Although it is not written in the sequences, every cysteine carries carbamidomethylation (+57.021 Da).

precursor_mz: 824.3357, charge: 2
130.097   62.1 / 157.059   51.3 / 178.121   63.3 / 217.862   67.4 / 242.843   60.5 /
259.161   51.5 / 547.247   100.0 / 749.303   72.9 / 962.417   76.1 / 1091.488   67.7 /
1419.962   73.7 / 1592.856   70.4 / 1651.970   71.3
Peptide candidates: {"M[Oxidation]GDTHQNVSDNEER": "60%"}
Measured neutral mass: 1646.657 Da
Ions assigned: 547.247: y4 | 749.303: y6 | 962.417: y8

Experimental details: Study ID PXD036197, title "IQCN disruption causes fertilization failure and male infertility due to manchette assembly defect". Taxon: Mus musculus. Sample conditions: strain: C57BL/6J; material: testis; time: 8 weeks of age; extract: calmodulin immunoprecipitation eluate. Proteins were subjected to digestion with trypsin. The instrument was Q Exactive HF. Processing: isotope clusters collapsed and converted to charge 1; other peaks left as measured.